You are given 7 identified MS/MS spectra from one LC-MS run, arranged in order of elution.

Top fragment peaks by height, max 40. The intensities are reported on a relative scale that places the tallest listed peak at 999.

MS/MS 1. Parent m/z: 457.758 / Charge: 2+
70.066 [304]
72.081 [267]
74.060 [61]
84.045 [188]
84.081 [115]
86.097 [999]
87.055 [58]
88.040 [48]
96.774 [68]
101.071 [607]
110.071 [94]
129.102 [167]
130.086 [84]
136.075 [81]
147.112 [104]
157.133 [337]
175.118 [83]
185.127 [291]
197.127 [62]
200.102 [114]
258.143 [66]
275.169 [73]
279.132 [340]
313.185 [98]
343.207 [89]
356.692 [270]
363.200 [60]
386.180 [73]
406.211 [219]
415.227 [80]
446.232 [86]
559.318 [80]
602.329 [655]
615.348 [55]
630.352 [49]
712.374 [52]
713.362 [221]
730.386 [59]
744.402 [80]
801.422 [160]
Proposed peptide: IAQPVMQK
Est. probability: 99%
Assignments: 147.112 is y1, 275.169 is y2, 406.211 is y3, 602.329 is y5, 730.386 is y6, 801.422 is y7, 185.127 is b2, 313.185 is b3, 129.102 is y1-H2O, 130.086 is y1-NH3, 258.143 is y2-NH3, 713.362 is y6-NH3, 157.133 is a2, 197.127 is internal PV, 200.102 is internal AQ, 70.066 is imm. P, 72.081 is imm. V, 84.045 is imm. Q-NH3, 84.081 is imm. K-NH3, 86.097 is imm. L/I, 101.071 is imm. Q

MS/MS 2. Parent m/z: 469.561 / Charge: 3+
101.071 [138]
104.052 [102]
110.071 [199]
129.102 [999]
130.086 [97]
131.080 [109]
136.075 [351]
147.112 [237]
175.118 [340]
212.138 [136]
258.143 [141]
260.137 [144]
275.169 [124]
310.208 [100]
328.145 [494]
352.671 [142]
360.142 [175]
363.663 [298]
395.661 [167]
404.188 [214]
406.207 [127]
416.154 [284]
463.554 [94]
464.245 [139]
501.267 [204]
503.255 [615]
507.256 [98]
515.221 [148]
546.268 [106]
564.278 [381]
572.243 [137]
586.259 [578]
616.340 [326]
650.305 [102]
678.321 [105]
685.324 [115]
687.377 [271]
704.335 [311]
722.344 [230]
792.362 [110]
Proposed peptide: YDHVAVGTGTMQK
Est. probability: 99%
Assignments: 147.112 is y1, 275.169 is y2, 406.207 is y3, 507.256 is y4, 564.278 is y5, 722.344 is y7, 416.154 is b3, 515.221 is b4, 586.259 is b5, 685.324 is b6, 129.102 is y1-H2O, 130.086 is y1-NH3, 258.143 is y2-NH3, 546.268 is y5-H2O, 704.335 is y7-H2O, 352.671 is y7-H2O++, 463.554 is p-H2O+++, 101.071 is imm. Q, 104.052 is imm. M, 110.071 is imm. H, 136.075 is imm. Y

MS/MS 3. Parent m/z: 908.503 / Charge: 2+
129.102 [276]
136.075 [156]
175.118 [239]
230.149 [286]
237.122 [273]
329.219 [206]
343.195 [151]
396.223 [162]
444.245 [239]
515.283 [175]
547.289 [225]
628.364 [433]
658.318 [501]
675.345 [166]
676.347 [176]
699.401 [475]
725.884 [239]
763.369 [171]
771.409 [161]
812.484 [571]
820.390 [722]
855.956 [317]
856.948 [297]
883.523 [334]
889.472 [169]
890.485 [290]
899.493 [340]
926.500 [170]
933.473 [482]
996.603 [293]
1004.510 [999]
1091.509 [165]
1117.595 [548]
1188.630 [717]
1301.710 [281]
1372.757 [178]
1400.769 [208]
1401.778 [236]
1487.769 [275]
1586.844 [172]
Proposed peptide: TKVDALAIAIGTSHGAYK
Est. probability: 99%
Assignments: 763.369 is y7, 820.390 is y8, 933.473 is y9, 1004.510 is y10, 1117.595 is y11, 1188.630 is y12, 1301.710 is y13, 1372.757 is y14, 1487.769 is y15, 1586.844 is y16, 230.149 is b2, 329.219 is b3, 444.245 is b4, 515.283 is b5, 628.364 is b6, 699.401 is b7, 812.484 is b8, 883.523 is b9, 996.603 is b10, 129.102 is y1-H2O, 899.493 is p-H2O++, 343.195 is internal KVD, 136.075 is imm. Y

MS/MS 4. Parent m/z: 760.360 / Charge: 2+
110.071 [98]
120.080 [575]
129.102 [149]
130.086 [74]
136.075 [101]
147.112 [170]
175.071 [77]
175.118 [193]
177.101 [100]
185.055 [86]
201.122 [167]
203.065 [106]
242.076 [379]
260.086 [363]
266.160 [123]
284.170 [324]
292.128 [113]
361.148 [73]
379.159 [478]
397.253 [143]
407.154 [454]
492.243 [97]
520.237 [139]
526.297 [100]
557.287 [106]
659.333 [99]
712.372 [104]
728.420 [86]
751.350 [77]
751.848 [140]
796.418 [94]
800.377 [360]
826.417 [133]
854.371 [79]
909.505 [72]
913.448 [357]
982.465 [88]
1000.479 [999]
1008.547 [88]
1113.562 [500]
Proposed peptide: DSGFLSSNWEIHK
Est. probability: 99%
Assignments: 147.112 is y1, 284.170 is y2, 397.253 is y3, 526.297 is y4, 712.372 is y5, 826.417 is y6, 913.448 is y7, 1000.479 is y8, 1113.562 is y9, 557.287 is y9++, 659.333 is y11++, 203.065 is b2, 260.086 is b3, 407.154 is b4, 520.237 is b5, 129.102 is y1-H2O, 130.086 is y1-NH3, 266.160 is y2-H2O, 982.465 is y8-H2O, 185.055 is b2-H2O, 242.076 is b3-H2O, 175.071 is a2, 379.159 is a4, 492.243 is a5, 751.350 is p-H2O++, 751.848 is p-NH3++, 201.122 is internal LS, 292.128 is internal SGF, 110.071 is imm. H, 120.080 is imm. F

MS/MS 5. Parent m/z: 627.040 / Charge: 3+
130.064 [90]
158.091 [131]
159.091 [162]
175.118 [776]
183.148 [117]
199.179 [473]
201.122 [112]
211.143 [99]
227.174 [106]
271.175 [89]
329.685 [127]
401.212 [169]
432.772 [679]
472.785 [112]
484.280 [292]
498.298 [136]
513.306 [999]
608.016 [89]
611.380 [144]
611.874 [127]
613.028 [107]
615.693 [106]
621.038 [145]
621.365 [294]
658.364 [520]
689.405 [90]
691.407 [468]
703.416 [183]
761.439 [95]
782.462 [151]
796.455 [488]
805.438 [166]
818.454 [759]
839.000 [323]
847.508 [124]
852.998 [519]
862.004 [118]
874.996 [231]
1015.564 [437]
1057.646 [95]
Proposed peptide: LIDRPLRPLFPSWLR
Est. probability: 99%
Assignments: 175.118 is y1, 658.364 is y5, 329.685 is y5++, 805.438 is y6, 1015.564 is y8, 691.407 is y11++, 513.306 is y12+++, 227.174 is b2, 498.298 is b4, 432.772 is b7++, 611.380 is b10++, 703.416 is b12++, 796.455 is b13++, 852.998 is b14++, 158.091 is y1-NH3, 271.175 is y2-NH3, 818.454 is y13-NH3++, 874.996 is y14-NH3++, 847.508 is b7-NH3, 472.785 is b8-NH3++, 1057.646 is b9-NH3, 199.179 is a2, 621.038 is p-H2O+++, 621.365 is p-NH3+++, 183.148 is internal PL-CO, 211.143 is internal PL, 159.091 is imm. W

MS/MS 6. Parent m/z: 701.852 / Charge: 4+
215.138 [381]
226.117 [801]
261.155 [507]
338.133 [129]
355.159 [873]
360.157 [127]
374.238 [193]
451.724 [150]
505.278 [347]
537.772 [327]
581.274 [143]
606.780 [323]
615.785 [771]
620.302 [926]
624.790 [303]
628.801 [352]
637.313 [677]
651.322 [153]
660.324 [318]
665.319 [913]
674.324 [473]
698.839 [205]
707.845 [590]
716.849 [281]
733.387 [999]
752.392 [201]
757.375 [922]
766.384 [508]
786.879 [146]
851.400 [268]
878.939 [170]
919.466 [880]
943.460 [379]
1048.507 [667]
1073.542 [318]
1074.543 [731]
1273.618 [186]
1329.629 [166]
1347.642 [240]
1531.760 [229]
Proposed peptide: AIPNTHLVMHGSSSVPQEWLDMINK
Est. probability: 90%
Assignments: 261.155 is y2, 374.238 is y3, 505.278 is y4, 620.302 is y5, 733.387 is y6, 919.466 is y7, 1048.507 is y8, 1273.618 is y10, 637.313 is y10++, 716.849 is b14++, 1531.760 is b15, 766.384 is b15++, 878.939 is b17++, 943.460 is b18++, 1329.629 is b24++, 451.724 is y7-NH3++, 628.801 is y10-NH3++, 707.845 is b14-H2O++, 757.375 is b15-H2O++, 226.117 is internal PQ, 355.159 is internal PQE, 360.157 is internal LDM

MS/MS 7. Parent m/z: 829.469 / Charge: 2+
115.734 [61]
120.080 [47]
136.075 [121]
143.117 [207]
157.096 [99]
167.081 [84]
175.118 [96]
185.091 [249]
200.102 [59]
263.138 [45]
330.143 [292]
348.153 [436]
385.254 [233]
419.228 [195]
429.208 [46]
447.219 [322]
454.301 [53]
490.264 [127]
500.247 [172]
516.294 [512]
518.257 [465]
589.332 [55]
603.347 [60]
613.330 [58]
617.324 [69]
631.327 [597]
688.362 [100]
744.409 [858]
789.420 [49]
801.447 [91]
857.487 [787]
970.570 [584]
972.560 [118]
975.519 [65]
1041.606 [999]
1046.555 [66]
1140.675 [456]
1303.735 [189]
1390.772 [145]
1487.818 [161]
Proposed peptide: GIPSYVAILLDMPLR
Est. probability: 99%
Assignments: 175.118 is y1, 385.254 is y3, 516.294 is y4, 744.409 is y6, 857.487 is y7, 970.570 is y8, 1041.606 is y9, 1140.675 is y10, 1303.735 is y11, 1390.772 is y12, 1487.818 is y13, 518.257 is b5, 617.324 is b6, 688.362 is b7, 801.447 is b8, 500.247 is b5-H2O, 143.117 is a2, 490.264 is a5, 589.332 is a6, 157.096 is internal PS-CO, 167.081 is internal PS-H2O, 185.091 is internal PS, 263.138 is internal YV, 330.143 is internal PSY-H2O, 348.153 is internal PSY, 447.219 is internal PSYV, 136.075 is imm. Y

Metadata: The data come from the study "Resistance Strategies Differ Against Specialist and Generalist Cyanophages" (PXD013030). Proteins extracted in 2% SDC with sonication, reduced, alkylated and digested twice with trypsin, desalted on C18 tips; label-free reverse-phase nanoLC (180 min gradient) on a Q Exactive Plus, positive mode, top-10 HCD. Recorded for this sample: organism: Synechococcus; treatment: cyanophage infection. Cleaved with trypsin. Fragmentation | HCD.